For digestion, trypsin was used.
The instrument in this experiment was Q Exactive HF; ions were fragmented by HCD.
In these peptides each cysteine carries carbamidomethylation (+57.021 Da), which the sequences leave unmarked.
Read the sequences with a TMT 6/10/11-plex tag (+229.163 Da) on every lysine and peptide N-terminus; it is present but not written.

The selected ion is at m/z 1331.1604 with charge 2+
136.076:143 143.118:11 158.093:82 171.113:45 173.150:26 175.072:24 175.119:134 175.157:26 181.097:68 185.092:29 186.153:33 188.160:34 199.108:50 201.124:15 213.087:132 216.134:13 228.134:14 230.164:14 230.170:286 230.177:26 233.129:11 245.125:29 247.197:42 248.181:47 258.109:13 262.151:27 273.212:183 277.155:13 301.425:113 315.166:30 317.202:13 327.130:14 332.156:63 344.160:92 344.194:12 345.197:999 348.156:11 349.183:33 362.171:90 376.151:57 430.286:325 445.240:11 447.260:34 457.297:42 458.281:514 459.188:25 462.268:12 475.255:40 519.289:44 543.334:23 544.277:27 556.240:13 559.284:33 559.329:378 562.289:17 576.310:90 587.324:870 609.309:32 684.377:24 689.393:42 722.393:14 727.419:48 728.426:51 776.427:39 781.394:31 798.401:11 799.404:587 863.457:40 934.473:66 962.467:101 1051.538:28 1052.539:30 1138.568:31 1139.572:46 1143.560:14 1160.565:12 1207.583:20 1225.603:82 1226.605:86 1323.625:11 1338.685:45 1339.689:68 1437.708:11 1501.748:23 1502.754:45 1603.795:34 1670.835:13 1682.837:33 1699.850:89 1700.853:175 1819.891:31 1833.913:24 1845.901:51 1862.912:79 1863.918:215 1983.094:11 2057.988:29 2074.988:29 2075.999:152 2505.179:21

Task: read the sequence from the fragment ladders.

With a charge of 2+, the precursor at m/z 1331.1604 amounts to 2660.306 Da as a neutral molecule.

y ladder, read from the C-terminal end, beginning with water plus a proton (19.018):
y1 175.119: +156.101 = R
y2 262.151: +87.032 = S
y3 349.183: +87.032 = S
y4 462.268: +113.085 = L/I
y5 519.289: +57.021 = G
y6 576.310: +57.021 = G
y7 689.393: +113.083 = L/I
y8 776.427: +87.034 = S
y9 863.457: +87.030 = S
y11 1051.538: +188.081 = a gap that could be G + M, or S + T
y12 1138.568: +87.030 = S
y13 1225.603: +87.035 = S
y14 1338.685: +113.082 = L/I
y15 1501.748: +163.063 = Y
y17 1699.850: +198.102 = a gap that could be P + T
y18 1862.912: +163.062 = Y
y20 2074.988: +212.076 = a gap that could be D + P
Taking the last y ion from MH+ leaves 586.33 = a gap of unknown composition

The b ladder begins at 1.007 (a proton) and is read from the N-terminus:
b1 345.197: +344.190 = D with the terminal +229.16
b2 458.281: +113.084 = L/I
b3 587.324: +129.043 = E
b4 684.377: +97.053 = P
b5 799.404: +115.027 = D
b6 962.467: +163.063 = Y
b8 1160.565: +198.098 = a gap that could be P + T
b9 1323.625: +163.060 = Y

What the steps support is DLEPDY<198.098>YLSS<188.081>SSLGGLSSR; they leave the rest open. Each L may be isoleucine.

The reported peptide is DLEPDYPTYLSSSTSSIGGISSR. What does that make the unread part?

- PT: calculated 198.100, observed 198.098
- ST: calculated 188.080, observed 188.081
Its calculated mass is 2660.302 Da, and the precursor gives 2660.306.

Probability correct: 0.99
Peak labels:
  175.119 y1
  262.151 y2
  349.183 y3
  462.268 y4
  519.289 y5
  576.310 y6
  689.393 y7
  776.427 y8
  863.457 y9
  1051.538 y11
  1138.568 y12
  1225.603 y13
  1338.685 y14
  1501.748 y15
  1699.850 y17
  1862.912 y18
  2074.988 y20
  345.197 b1
  458.281 b2
  587.324 b3
  684.377 b4
  799.404 b5
  962.467 b6
  1160.565 b8
  1323.625 b9
  158.093 y1-NH3
  245.125 y2-NH3
  332.156 y3-NH3
  445.240 y4-NH3
  559.284 y6-NH3
  1207.583 y13-H2O
  1682.837 y17-NH3
  1845.901 y18-NH3
  781.394 b5-H2O
  317.202 a1
  430.286 a2
  559.329 a3
  934.473 a6
  143.118 int. IG-CO
  171.113 int. IG
  175.072 int. SS
  181.097 int. PT-H2O
  185.092 int. PD-CO
  199.108 int. PT
  201.124 int. LS
  213.087 int. PD
  228.134 int. IGG
  277.155 int. YL
  315.166 int. SIGG
  344.160 int. YPT-H2O
  362.171 int. YPT
  376.151 int. PDY
  475.255 int. PTYL
  562.289 int. PTYLS
  136.076 imm(Y)
  230.170 intact tag
  1052.539 y11 iso1
  1226.605 y13 iso1
  1339.689 y14 iso1
  1700.853 y17 iso1